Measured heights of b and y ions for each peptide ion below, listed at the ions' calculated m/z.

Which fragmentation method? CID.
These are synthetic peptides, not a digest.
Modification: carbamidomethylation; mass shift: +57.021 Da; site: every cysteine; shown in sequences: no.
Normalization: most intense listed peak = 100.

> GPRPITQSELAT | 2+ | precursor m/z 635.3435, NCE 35
311.183: 2 [b3]
483.754: 5 [b9++]
520.261: 3 [y5]
521.319: 4 [b5]
540.296: 39 [b10++]
558.306: 5 [y10++]
575.814: 100 [b11++]
606.833: 7 [y11++]
622.367: 2 [b6]
749.368: 1 [y7]
750.426: 4 [b7]
837.458: 1 [b8]
959.504: 2 [y9]
966.500: 6 [b9]
1079.584: 7 [b10]

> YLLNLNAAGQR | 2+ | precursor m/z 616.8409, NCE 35
175.119: 3 [y1]
277.155: 37 [b2]
303.178: 7 [y2]
360.199: 43 [y3]
390.239: 14 [b3]
422.225: 4 [y8++]
431.236: 43 [y4]
478.767: 50 [y9++]
502.273: 100 [y5]
504.282: 27 [b4]
535.309: 11 [y10++]
729.400: 42 [y7]
731.409: 14 [b6]
802.446: 11 [b7]
843.443: 69 [y8]
873.483: 10 [b8]
930.504: 3 [b9]
956.527: 72 [y9]
1058.563: 9 [b10]
1069.611: 2 [y10]

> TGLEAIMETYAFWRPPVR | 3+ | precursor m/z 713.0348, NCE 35
272.160: 4 [b3]
401.203: 5 [b4]
405.740: 2 [y6++]
468.293: 5 [y4]
472.240: 9 [b5]
479.275: 7 [y7++]
514.793: 4 [y8++]
585.324: 12 [b6]
596.325: 8 [y9++]
646.849: 18 [y10++]
776.890: 100 [y12++]
833.432: 66 [y13++]
835.406: 4 [b14++]
845.407: 2 [b8]
868.951: 69 [y14++]
933.472: 58 [y15++]
946.455: 2 [b9]
990.014: 8 [y16++]
1018.525: 4 [y17++]
1180.555: 1 [b11]

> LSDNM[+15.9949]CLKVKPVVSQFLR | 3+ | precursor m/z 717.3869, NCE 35
288.203: 1 [y2]
424.753: 1 [y7++]
430.193: 1 [b4]
435.271: 3 [y3]
473.279: 25 [y8++]
537.327: 16 [y9++]
539.257: 3 [b9++]
563.330: 5 [y4]
577.229: 3 [b5]
586.861: 5 [y10++]
603.305: 21 [b10++]
650.362: 41 [y5]
651.831: 17 [b11++]
701.365: 13 [b12++]
707.451: 12 [y12++]
737.259: 3 [b6]
749.430: 27 [y6]
750.899: 15 [b13++]
787.466: 9 [y13++]
794.415: 3 [b14++]
848.499: 8 [y7]
850.343: 5 [b7]
858.445: 3 [b15++]
860.984: 8 [y14++]
918.005: 5 [y15++]
931.979: 3 [b16++]
945.552: 100 [y8]
975.519: 23 [y16++]
978.438: 8 [b8]
988.521: 4 [b17++]
1019.035: 7 [y17++]
1073.647: 4 [y9]
1077.507: 33 [b9]
1205.602: 9 [b10]

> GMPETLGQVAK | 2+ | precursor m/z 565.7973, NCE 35
471.766: 100 [y9++]
502.298: 4 [y5]
629.296: 3 [b6]
716.430: 2 [y7]
913.445: 1 [b9]
942.525: 6 [y9]
984.482: 2 [b10]

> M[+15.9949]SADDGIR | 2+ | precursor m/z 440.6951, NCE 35
175.119: 29 [y1]
235.075: 57 [b2]
306.112: 29 [b3]
345.224: 43 [y3]
460.251: 43 [y4]
536.166: 14 [b5]
575.278: 86 [y5]
646.315: 100 [y6]
733.348: 29 [y7]

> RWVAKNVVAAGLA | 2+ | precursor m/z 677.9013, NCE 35
203.139: 1 [y2]
260.160: 2 [y3]
331.198: 4 [y4]
378.219: 2 [b6++]
402.235: 8 [y5]
427.753: 4 [b7++]
442.256: 5 [b3]
477.288: 9 [b8++]
501.303: 5 [y6]
506.811: 1 [y11++]
512.806: 21 [b9++]
513.293: 67 [b4]
548.325: 52 [b10++]
576.835: 19 [b11++]
599.851: 2 [y12++]
600.372: 4 [y7]
633.378: 100 [b12++]
641.388: 28 [b5]
714.414: 2 [y8]
755.431: 13 [b6]
842.509: 8 [y9]
854.500: 31 [b7]
953.568: 63 [b8]
1024.605: 33 [b9]
1095.642: 9 [b10]
1152.664: 4 [b11]

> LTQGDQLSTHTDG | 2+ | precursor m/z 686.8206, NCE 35
215.139: 3 [b2]
292.114: 3 [y3]
343.198: 3 [b3]
400.219: 3 [b4]
429.173: 11 [y4]
429.701: 2 [y8++]
515.246: 13 [b5]
530.221: 17 [y5]
541.267: 4 [b10++]
579.755: 100 [y11++]
591.791: 10 [b11++]
617.253: 62 [y6]
630.279: 31 [y12++]
643.305: 8 [b6]
649.305: 74 [b12++]
730.337: 23 [y7]
756.389: 21 [b7]
843.421: 6 [b8]
858.395: 15 [y8]
944.468: 4 [b9]
973.422: 11 [y9]
1030.444: 59 [y10]
1081.527: 8 [b10]
1158.502: 15 [y11]

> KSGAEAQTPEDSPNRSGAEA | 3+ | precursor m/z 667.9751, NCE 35
219.098: 3 [y2]
290.135: 2 [y3]
347.156: 1 [y4]
387.193: 5 [b8++]
401.196: 15 [y8++]
434.188: 4 [y5]
435.719: 2 [b9++]
444.712: 4 [y9++]
473.235: 2 [b5]
500.241: 4 [b10++]
502.226: 4 [y10++]
544.273: 4 [b6]
557.754: 14 [b11++]
566.747: 1 [y11++]
590.289: 4 [y6]
601.270: 34 [b12++]
615.273: 44 [y12++]
649.797: 7 [b13++]
672.331: 3 [b7]
704.332: 2 [y7]
706.818: 3 [b14++]
729.826: 3 [y14++]
765.345: 2 [y15++]
773.379: 29 [b8]
784.869: 26 [b15++]
801.385: 26 [y8]
828.385: 14 [b16++]
829.866: 4 [y16++]
856.895: 20 [b17++]
870.432: 2 [b9]
888.417: 8 [y9]
892.414: 100 [b18++]
893.896: 32 [y18++]
937.412: 2 [y19++]
956.935: 33 [b19++]
999.474: 3 [b10]
1003.444: 4 [y10]
1114.501: 3 [b11]
1201.533: 5 [b12]
1229.539: 3 [y12]

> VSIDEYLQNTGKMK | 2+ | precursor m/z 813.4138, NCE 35
278.153: 13 [y2]
300.192: 1 [b3]
406.248: 6 [y3]
415.219: 9 [b4]
460.255: 2 [y8++]
463.270: 20 [y4]
541.787: 8 [y9++]
544.261: 9 [b5]
564.317: 24 [y5]
606.308: 34 [y10++]
663.822: 54 [y11++]
674.841: 3 [b12++]
678.360: 71 [y6]
707.325: 10 [b6]
720.364: 84 [y12++]
740.361: 5 [b13++]
763.880: 80 [y13++]
806.419: 10 [y7]
820.409: 3 [b7]
919.503: 100 [y8]
948.467: 10 [b8]
1062.510: 6 [b9]
1082.566: 86 [y9]
1163.558: 8 [b10]
1211.609: 41 [y10]
1220.579: 3 [b11]
1326.636: 42 [y11]
1348.674: 9 [b12]
1439.720: 6 [y12]
1479.715: 21 [b13]

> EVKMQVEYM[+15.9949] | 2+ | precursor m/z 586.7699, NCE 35
166.053: 7 [y1]
229.118: 5 [b2]
329.117: 100 [y2]
357.213: 6 [b3]
358.194: 2 [b6++]
422.715: 2 [b7++]
458.159: 59 [y3]
472.714: 8 [y7++]
488.254: 9 [b4]
504.247: 10 [b8++]
522.249: 6 [y8++]
557.228: 42 [y4]
616.312: 22 [b5]
685.286: 6 [y5]
715.381: 33 [b6]
816.327: 20 [y6]
844.423: 32 [b7]
944.422: 23 [y7]
1007.487: 30 [b8]

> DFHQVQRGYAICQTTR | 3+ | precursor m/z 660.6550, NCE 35
333.155: 1 [y5++]
377.214: 2 [y3]
389.697: 1 [y6++]
400.162: 10 [b3]
456.228: 2 [b7++]
484.738: 4 [b8++]
505.273: 4 [y4]
506.748: 1 [y8++]
528.220: 8 [b4]
566.270: 12 [b9++]
601.789: 25 [b10++]
613.309: 9 [y10++]
627.289: 6 [b5]
665.304: 10 [y5]
677.338: 12 [y11++]
726.872: 52 [y12++]
738.346: 3 [b12++]
755.347: 2 [b6]
778.388: 11 [y6]
790.902: 100 [y13++]
802.375: 2 [b13++]
849.425: 11 [y7]
852.899: 2 [b14++]
859.431: 24 [y14++]
903.423: 2 [b15++]
1012.488: 1 [y8]
1069.510: 3 [y9]
1202.570: 1 [b10]

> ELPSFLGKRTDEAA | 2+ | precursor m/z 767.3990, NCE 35
554.293: 3 [y10++]
574.287: 3 [b5]
622.835: 11 [b11++]
646.336: 100 [y12++]
662.310: 6 [y6]
687.371: 8 [b6]
702.878: 9 [y13++]
722.875: 16 [b13++]
744.393: 6 [b7]
790.405: 3 [y7]
847.427: 16 [y8]
872.488: 1 [b8]
960.511: 11 [y9]
1028.589: 2 [b9]
1107.579: 3 [y10]
1194.611: 2 [y11]
1291.664: 7 [y12]